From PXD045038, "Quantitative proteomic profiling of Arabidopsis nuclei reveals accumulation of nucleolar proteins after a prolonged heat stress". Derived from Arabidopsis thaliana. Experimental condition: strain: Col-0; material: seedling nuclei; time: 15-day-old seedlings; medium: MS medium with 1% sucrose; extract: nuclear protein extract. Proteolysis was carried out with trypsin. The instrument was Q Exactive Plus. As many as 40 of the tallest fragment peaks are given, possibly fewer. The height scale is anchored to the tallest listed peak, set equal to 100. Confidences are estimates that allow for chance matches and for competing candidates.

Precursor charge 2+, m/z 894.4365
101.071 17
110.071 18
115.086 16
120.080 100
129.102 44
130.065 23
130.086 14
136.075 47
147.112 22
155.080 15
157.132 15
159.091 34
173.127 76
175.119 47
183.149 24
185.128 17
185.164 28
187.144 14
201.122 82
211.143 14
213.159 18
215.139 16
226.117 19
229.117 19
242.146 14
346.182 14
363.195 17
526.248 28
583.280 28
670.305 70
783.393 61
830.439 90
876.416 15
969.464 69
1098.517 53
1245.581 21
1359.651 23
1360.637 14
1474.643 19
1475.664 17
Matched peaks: 120.08 F immonium, 201.12 b(2), 173.13 a(2), 670.31 y(6), 969.46 y(8), 783.39 y(7), 1098.52 y(9), 175.12 y(1), 136.08 Y immonium, 159.09 W immonium, 526.25 b(5)-NH3, 583.28 y(5), 1245.58 y(10), 229.12 int LD, 1474.64 y(12), 363.20 y(3)
Sequence: SLLDNFEWLSGYTSR [near certain]
Mass error: +3.3 ppm
Intensity explained: 60%
Cleavages seen: 10 of 14
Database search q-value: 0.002
Observed mass: 1786.858 Da